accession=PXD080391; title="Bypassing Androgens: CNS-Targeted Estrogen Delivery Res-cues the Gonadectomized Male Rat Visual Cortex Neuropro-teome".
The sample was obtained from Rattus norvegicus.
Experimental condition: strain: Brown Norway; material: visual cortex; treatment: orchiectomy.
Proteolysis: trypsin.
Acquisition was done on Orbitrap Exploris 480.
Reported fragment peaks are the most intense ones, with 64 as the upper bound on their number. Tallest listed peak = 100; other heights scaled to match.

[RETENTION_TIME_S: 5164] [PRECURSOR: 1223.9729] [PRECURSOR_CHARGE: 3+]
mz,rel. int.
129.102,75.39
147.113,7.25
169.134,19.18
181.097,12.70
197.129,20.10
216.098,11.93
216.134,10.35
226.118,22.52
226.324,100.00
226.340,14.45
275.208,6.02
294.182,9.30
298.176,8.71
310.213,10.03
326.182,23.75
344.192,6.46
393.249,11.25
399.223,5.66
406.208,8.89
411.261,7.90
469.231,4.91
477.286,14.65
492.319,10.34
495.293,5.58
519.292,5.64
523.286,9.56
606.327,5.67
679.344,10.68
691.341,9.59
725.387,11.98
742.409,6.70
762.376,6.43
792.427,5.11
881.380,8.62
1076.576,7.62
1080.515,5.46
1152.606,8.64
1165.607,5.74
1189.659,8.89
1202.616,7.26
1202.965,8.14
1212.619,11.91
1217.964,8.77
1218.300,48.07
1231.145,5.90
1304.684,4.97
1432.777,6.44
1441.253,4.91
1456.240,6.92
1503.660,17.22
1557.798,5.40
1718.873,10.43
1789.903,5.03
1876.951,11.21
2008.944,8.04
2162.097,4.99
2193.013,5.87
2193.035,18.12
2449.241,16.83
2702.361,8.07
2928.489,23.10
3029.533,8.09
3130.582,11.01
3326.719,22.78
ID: QSKPVTTPEEIAQVATISANGDKDIGNIISDAMKK
Chance of being right: 0.99
Precursor error: +1.0 ppm
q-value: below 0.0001
Ions assigned: 129.102: y1-H2O; 147.113: y1; 216.098: b2; 275.208: y2; 298.176: internal PVT; 326.182: b3-H2O; 344.192: b3; 399.223: internal PVTT; 469.231: internal PEEI; 477.286: y4; 523.286: b5-NH3; 679.344: y6; 725.387: b7-NH3; 742.409: b7; 792.427: y7; 1076.576: y10; 1080.515: b10-NH3; 1189.659: y11; 1217.964: prec-H2O 3+; 1218.300: prec-NH3 3+; 1304.684: y12; 1432.777: y13; 1456.240: y28-NH3 2+; 1718.873: y16; 1789.903: y17; 1876.951: y18; 2162.097: y21; 2928.489: y28; 3029.533: y29; 3130.582: y30; 3326.719: y32